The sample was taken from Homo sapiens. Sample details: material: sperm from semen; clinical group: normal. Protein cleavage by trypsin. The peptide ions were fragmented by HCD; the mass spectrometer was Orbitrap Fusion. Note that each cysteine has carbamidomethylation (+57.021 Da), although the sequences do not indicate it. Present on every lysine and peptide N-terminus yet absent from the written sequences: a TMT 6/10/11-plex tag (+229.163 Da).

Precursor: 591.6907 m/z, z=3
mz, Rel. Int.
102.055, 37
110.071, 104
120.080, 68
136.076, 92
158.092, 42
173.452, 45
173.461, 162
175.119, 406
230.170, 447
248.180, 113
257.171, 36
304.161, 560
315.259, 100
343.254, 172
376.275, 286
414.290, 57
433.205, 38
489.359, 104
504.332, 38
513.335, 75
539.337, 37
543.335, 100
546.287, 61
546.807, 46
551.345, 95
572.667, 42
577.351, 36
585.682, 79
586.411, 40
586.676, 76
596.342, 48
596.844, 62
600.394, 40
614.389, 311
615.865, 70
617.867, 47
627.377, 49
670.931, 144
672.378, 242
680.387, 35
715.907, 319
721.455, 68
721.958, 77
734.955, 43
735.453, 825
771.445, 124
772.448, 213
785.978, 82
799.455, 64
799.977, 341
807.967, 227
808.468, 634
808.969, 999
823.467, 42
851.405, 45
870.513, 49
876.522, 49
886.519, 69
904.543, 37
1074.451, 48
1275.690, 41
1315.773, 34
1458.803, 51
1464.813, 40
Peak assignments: imm. E = 102.06 | y1-17 = 158.09 | y1 = 175.12 | tag ion = 230.17 | y2 = 304.16 | a1 = 315.26 | b1 = 343.25 | b2 = 414.29 | y3 = 433.21 | b3 = 543.34 | y4 = 546.29 | y7(2+) = 551.35 | parent-18(3+) = 585.68 | internal KIE = 600.39 | b7(2+) = 614.39 | y8(2+) = 615.87 | b8(2+) = 670.93 | b4 = 672.38 | y9(2+) = 680.39 | y10(2+) = 715.91 | b9(2+) = 735.45 | b5 = 771.45 | b10(2+) = 799.98 | b6 = 870.51 | y5-17 = 886.52
Proposed peptide: IAEEVVKIEER (prob. 0.99)
Theoretical neutral mass: 1772.0449 Da
Intensity explained: 52%
Backbone bonds with an ion: 10 of 10
Protein match: Cytoplasmic dynein 2 heavy chain 1 (DYNC2H1, Q8NCM8)
Position in protein: 2960-2970
Organism: Homo sapiens
Neutral mass: 1772.050 Da
Stretches of unproven order: none